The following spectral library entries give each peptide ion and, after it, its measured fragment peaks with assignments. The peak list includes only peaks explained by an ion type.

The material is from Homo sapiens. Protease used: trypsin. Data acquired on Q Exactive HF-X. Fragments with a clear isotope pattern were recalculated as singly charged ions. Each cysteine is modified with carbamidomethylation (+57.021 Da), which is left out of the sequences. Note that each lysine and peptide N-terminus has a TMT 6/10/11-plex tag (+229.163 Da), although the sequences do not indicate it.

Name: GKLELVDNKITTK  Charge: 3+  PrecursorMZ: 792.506
m=230.171 h=38 whole tag
m=376.277 h=9 y1
m=477.324 h=4 y2
m=578.373 h=8 y3
m=644.452 h=3 b2
m=691.457 h=4 y4
m=886.578 h=3 b4
m=999.663 h=4 b5
m=1162.759 h=24 y6
m=1213.759 h=14 b7
m=1277.785 h=3 y7
m=1657.067 h=4 a9
m=1685.063 h=6 b9
m=1798.145 h=3 b10
m=2375.514 h=100 p
Reliability: firm, 99%

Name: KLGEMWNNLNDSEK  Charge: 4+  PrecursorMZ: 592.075
m=102.055 h=8 E immonium
m=104.053 h=11 M immonium
m=159.092 h=39 W immonium
m=230.171 h=71 whole tag
m=376.277 h=62 y1
m=487.310 h=8 y2-H2O
m=505.320 h=22 y2
m=587.430 h=7 b1
m=689.369 h=7 y4-H2O
m=700.514 h=8 b2
m=707.379 h=14 y4
m=821.422 h=18 y5
m=858.584 h=22 a4
m=886.579 h=86 b4
m=989.625 h=28 a5
m=1017.620 h=100 b5
m=1175.705 h=30 a6
m=1203.700 h=36 b6
m=1289.749 h=12 a7
m=1317.744 h=83 b7
m=1403.791 h=8 a8
m=1414.758 h=21 b8-NH3
m=1431.786 h=44 b8
Reliability: firm, 99%

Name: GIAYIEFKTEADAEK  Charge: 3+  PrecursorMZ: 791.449
m=120.081 h=13 F immonium
m=136.076 h=10 Y immonium
m=230.171 h=100 whole tag
m=287.192 h=19 b1
m=372.282 h=15 a2
m=376.277 h=32 y1
m=400.277 h=19 b2
m=471.314 h=17 b3
m=576.357 h=25 y3
m=606.382 h=5 a4
m=634.378 h=18 b4
m=747.462 h=8 b5
m=762.421 h=8 y5
m=876.505 h=10 b6
m=891.465 h=5 y6
m=992.513 h=9 y7
m=1380.835 h=6 b8
m=1496.841 h=8 y9
m=1582.926 h=23 a10
m=1610.923 h=8 b10
m=1796.989 h=16 b12
m=1973.070 h=5 y13
m=2372.339 h=73 p
Reliability: firm, 99%

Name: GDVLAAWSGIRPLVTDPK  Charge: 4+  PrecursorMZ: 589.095
m=159.092 h=84 W immonium
m=183.150 h=21 internal-PL-CO
m=211.145 h=17 internal-PL
m=230.171 h=63 whole tag
m=237.169 h=21 y2++
m=376.277 h=36 y1
m=402.220 h=33 b2
m=473.330 h=100 y2
m=501.289 h=42 b3
m=614.373 h=48 b4
m=685.411 h=49 b5
m=756.448 h=30 b6
m=1324.819 h=13 y10
m=1411.851 h=28 y11
m=1597.934 h=8 y12
Reliability: firm, 99%